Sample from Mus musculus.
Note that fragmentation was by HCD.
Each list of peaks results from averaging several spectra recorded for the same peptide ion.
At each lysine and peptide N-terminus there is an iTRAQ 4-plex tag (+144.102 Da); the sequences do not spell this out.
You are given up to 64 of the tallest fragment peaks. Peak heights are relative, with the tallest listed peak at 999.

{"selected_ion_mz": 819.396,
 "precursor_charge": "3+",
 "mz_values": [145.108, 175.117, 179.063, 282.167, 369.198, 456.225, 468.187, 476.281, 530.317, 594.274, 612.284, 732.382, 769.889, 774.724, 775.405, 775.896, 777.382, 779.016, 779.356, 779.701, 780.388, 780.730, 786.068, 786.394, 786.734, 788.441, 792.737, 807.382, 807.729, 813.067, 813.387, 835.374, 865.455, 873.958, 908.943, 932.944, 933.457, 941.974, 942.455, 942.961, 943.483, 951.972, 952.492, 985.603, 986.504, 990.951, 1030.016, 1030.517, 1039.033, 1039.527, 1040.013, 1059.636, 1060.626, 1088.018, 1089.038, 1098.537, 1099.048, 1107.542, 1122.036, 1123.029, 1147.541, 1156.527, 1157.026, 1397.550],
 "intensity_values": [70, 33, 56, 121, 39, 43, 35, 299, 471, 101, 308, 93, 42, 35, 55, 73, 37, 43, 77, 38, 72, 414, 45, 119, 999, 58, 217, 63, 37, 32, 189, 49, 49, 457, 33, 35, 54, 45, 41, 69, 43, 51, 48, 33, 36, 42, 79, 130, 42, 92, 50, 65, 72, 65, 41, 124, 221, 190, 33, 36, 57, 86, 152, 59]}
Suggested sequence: HSSSS[Phospho]PVSGTMDKPVDLSTR, probability 90%; HSSS[Phospho]SPVSGTMDKPVDLSTR, probability 5%
The doubt is over which residue is modified.
Modifications: phosphorylation on S5
Formula: C93[13C]6H167N28[15N]2O38PS
Theoretical neutral mass: 2455.1658 Da
Protein: E3 SUMO-protein ligase RanBP2 (Ranbp2, Q9ERU9)
Protein positions: 2637-2656
Species: Mus musculus
Stretches of unproven order: S4-S5, P6-V7, G9-D12, P14-D16, L17-T19
Peak labels (best match): 175.117 y(1), 476.281 y(4), 1059.636 y(8), 530.317 y(8)²⁺, 732.382 y(12)²⁺, 775.896 y(13)²⁺, 873.958 y(15)²⁺, 1088.018 y(19)²⁺, 282.167 b(1), 369.198 b(2), 456.225 b(3), 1397.550 b(12), 835.374 b(13)²⁺, 990.951 b(16)²⁺, 865.455 y(15)-NH3²⁺, 951.972 y(17)-H3PO4²⁺, 1039.033 y(19)-H3PO4²⁺, 612.284 b(5)-H3PO4, 786.394 b(13)-H3PO4²⁺, 941.974 b(16)-H3PO4²⁺, 786.734 p-H3PO4³⁺, 813.387 p-H2O³⁺, 145.108 tag ion, 1039.527 y(19)-H3PO4²⁺ 13C, 1040.013 y(19)-H3PO4²⁺ 13C2, 1060.626 y(8) 13C